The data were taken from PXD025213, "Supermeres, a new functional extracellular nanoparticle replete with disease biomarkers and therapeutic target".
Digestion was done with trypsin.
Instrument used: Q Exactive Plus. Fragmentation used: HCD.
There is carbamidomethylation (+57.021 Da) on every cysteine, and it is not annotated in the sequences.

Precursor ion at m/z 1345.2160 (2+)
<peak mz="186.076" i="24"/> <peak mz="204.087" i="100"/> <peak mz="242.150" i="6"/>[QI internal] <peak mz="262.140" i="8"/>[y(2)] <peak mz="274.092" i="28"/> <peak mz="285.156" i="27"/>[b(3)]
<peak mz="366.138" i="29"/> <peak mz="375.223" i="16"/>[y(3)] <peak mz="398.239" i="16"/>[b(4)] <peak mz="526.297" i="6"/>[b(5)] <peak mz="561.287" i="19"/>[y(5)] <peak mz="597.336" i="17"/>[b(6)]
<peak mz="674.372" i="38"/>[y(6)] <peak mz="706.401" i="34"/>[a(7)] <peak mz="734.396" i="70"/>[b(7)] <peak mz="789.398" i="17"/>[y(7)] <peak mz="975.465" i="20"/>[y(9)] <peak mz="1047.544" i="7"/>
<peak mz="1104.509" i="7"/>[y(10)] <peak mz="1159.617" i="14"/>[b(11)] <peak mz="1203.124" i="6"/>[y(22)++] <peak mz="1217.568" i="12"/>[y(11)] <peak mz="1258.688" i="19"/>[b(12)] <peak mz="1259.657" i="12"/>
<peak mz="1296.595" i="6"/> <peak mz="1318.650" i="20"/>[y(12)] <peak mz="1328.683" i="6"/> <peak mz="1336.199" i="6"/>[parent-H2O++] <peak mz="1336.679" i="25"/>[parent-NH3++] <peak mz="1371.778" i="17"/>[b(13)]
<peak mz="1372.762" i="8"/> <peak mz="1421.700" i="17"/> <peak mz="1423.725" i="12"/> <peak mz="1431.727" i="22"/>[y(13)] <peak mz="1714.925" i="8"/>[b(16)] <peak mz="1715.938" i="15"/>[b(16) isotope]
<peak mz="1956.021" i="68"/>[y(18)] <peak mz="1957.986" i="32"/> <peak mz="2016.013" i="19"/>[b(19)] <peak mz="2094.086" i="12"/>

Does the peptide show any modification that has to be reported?
No.

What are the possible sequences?
GVQIQAHPSQLVLTLEGEDLGELDK
How sure: 0.99

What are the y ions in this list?
y2, y3, y5, y6, y7, y9, y10, y11, y12, y13, y18 and y22.

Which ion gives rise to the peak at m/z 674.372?
The peak at m/z 674.372 is the ion y(6), which here means the last 6 residues (LGELDK), charge 1+.